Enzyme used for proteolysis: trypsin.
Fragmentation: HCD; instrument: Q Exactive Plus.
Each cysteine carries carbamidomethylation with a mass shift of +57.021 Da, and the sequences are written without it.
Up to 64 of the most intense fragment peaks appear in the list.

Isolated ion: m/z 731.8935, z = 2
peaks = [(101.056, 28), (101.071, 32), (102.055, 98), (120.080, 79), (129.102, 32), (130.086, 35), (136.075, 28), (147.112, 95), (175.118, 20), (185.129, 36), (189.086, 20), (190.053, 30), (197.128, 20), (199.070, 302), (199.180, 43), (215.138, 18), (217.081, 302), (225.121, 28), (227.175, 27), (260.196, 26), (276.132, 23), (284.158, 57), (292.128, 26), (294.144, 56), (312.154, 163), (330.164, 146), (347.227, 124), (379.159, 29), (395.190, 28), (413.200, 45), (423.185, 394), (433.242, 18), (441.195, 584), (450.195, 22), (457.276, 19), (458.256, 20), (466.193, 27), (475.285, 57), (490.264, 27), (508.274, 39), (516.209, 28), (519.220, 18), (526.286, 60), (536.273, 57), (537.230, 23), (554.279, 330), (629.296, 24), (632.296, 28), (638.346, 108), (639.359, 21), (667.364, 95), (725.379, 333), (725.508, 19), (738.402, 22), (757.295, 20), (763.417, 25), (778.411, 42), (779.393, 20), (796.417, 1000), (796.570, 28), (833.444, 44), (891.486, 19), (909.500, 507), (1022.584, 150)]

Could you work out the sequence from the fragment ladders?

The neutral mass calculated from the precursor m/z 731.8935 and charge 2+ is 1461.772 Da.

y series, C-terminal end first, starting from the mass of water plus a proton (19.018):
y1 147.112: +128.094 = K
y2 260.196: +113.084 = L/I
y3 347.227: +87.031 = S
y4 475.285: +128.058 = Q
y5 638.346: +163.061 = Y
y6 725.379: +87.033 = S
y7 796.417: +71.038 = A
y8 909.500: +113.083 = L/I
y9 1022.584: +113.084 = L/I
From the last y ion to the intact peptide (MH+): 440.20 = a gap that this step does not resolve

b series from the N-terminal end, starting value H+ (1.007):
b(n) 225.121: +224.114 = a gap that this step does not resolve
b(n) 312.154: +87.033 = S
b(n) 441.195: +129.041 = E
b(n) 554.279: +113.084 = L/I
b(n) 667.364: +113.085 = L/I
b(n) 738.402: +71.038 = A

Combined: {224.114}SELLASYQSLK. These steps give only the mass of each gap. Leu and Ile weigh the same, so both are written L.

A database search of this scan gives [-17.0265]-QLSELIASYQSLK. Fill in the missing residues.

[-17.0265]-QL weighs 224.116, for the gap of 224.114.
Total: 1461.772 Da calculated, 1461.772 Da from the precursor.

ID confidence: 99%
Ions assigned: 147.112 -> y1, 260.196 -> y2, 347.227 -> y3, 475.285 -> y4, 638.346 -> y5, 725.379 -> y6, 796.417 -> y7, 909.500 -> y8, 1022.584 -> y9, 225.121 -> b2, 312.154 -> b3, 441.195 -> b4, 554.279 -> b5, 667.364 -> b6, 738.402 -> b7, 129.102 -> y1-H2O, 130.086 -> y1-NH3, 457.276 -> y4-H2O, 458.256 -> y4-NH3, 778.411 -> y7-H2O, 779.393 -> y7-NH3, 891.486 -> y8-H2O, 294.144 -> b3-H2O, 423.185 -> b4-H2O, 536.273 -> b5-H2O, 197.128 -> a2, 284.158 -> a3, 413.200 -> a4, 526.286 -> a5, 185.129 -> internal IA, 189.086 -> internal SE-CO, 199.070 -> internal SE-H2O, 199.180 -> internal LI-CO, 217.081 -> internal SE, 227.175 -> internal LI, 292.128 -> internal YQ, 330.164 -> internal LSE, 379.159 -> internal SYQ, 450.195 -> internal ASYQ, 466.193 -> internal SYQS, 101.071 -> Q immonium, 102.055 -> E immonium, 136.075 -> Y immonium